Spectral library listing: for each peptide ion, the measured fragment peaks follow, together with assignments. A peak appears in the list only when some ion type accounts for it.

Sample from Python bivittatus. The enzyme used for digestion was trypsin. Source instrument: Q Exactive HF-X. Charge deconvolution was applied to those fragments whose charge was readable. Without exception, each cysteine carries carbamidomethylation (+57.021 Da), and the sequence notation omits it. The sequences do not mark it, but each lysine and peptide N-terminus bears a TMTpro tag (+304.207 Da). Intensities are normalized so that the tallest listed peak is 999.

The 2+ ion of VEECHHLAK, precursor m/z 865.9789
110.0716,20 (Imm-H)
305.2139,36 (intact tag)
376.2874,23 (a1+)
404.2825,63 (b1+)
451.3194,100 (y1+)
522.3566,159 (y2+)
533.3253,41 (b2+)
605.3029,12 (b7++)
635.4404,120 (y3+)
662.3675,57 (b3+)
664.3408,10 (y8++)
772.4991,143 (y4+)
794.4034,19 (a4+)
822.3976,65 (b4+)
909.5565,47 (y5+)
931.4623,49 (a5+)
959.4561,140 (b5+)
1068.5203,64 (a6+)
1069.5912,37 (y6+)
1096.5157,184 (b6+)
1181.6021,27 (y7-NH3+)
1198.6295,26 (y7+)
1209.5997,119 (b7+)
1280.6370,84 (b8+)
1327.6705,48 (y8+)
1730.9471,999 (parent+)
Est. probability: 99%

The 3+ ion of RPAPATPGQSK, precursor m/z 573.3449
283.1400,54 (int. PGQ)
305.2142,41 (intact tag)
315.2062,27 (b3++)
324.7031,27 (y3-H2O++)
451.3199,106 (y1+)
461.3155,82 (b1+)
538.3521,205 (y2+)
612.3786,116 (b3-NH3+)
629.4055,24 (b3+)
666.4102,46 (y3+)
723.4322,142 (y4+)
769.4998,100 (a5+)
797.4949,102 (b5+)
820.4847,323 (y5+)
870.5475,300 (a6+)
880.5325,74 (b6-H2O+)
881.5166,54 (b6-NH3+)
898.5429,279 (b6+)
1052.6162,86 (b8+)
1152.6801,100 (a9+)
1180.6750,118 (b9+)
1239.7122,34 (y10-H2O+)
1257.7097,25 (y10+)
1267.7065,58 (b10+)
1718.0173,999 (parent+)
Est. probability: 99%

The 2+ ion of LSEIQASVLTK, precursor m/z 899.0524
305.2143,526 (intact tag)
390.3035,422 (a1+)
418.2985,999 (b1+)
451.3200,781 (y1+)
505.3307,321 (b2+)
552.3679,642 (y2+)
606.3777,120 (a3+)
634.3732,715 (b3+)
665.4519,655 (y3+)
719.4676,99 (a4+)
747.4562,562 (b4+)
764.5230,192 (y4+)
851.5523,464 (y5+)
875.5155,285 (b5+)
922.5899,416 (y6+)
946.5527,202 (b6+)
1015.5758,189 (b7-H2O+)
1033.5830,353 (b7+)
1050.6484,314 (y7+)
1114.6433,382 (b8-H2O+)
1132.6569,224 (b8+)
1163.7338,150 (y8+)
Est. probability: 99%

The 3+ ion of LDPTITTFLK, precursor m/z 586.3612
120.0810,389 (Imm-F)
175.1077,26 (int. TT-CO)
185.0921,138 (int. TT-H2O)
197.1284,66 (int. TI-H2O)
203.1027,27 (int. TT)
215.1391,29 (int. TI)
221.1283,100 (int. TF-CO)
249.1231,31 (int. TF)
305.2142,114 (intact tag)
418.2983,172 (b1+)
451.3198,940 (y1+)
533.3254,876 (b2+)
564.4040,815 (y2+)
630.3777,111 (b3+)
703.4307,74 (a4+)
711.4723,252 (y3+)
713.4150,795 (b4-H2O+)
731.4257,999 (b4+)
812.5211,99 (y4+)
826.4990,175 (b5-H2O+)
844.5096,80 (b5+)
913.5668,84 (y5+)
945.5577,77 (b6+)
1028.5938,192 (b7-H2O+)
Est. probability: 99%

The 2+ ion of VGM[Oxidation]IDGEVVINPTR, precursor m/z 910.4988
175.1190,164 (y1+)
305.2146,179 (intact tag)
356.1927,110 (y3-NH3+)
373.2194,102 (y3+)
376.2880,273 (a1+)
404.2831,427 (b1+)
461.3046,105 (b2+)
470.2366,97 (y4-NH3+)
487.2625,101 (y4+)
544.3421,68 (b3-CH4SO+)
600.3471,43 (y5+)
608.3403,58 (b3+)
657.4263,39 (b4-CH4SO+)
699.4162,53 (y6+)
772.4528,196 (b5-CH4SO+)
798.4832,145 (y7+)
836.4515,88 (b5+)
958.5187,83 (b7-CH4SO+)
984.5476,797 (y9+)
1022.5143,72 (b7+)
1057.5858,71 (b8-CH4SO+)
1099.5743,151 (y10+)
1121.5865,51 (b8+)
1156.6571,77 (b9-CH4SO+)
1212.6593,106 (y11+)
1220.6519,51 (b9+)
1269.7402,49 (b10-CH4SO+)
1295.6963,73 (y12-CH4SO+)
1352.7178,420 (y13-CH4SO+)
1383.7832,48 (b11-CH4SO+)
1416.7181,85 (y13+)
1526.8322,60 (b12-H2O+)
1819.9906,999 (parent+)
Est. probability: 99%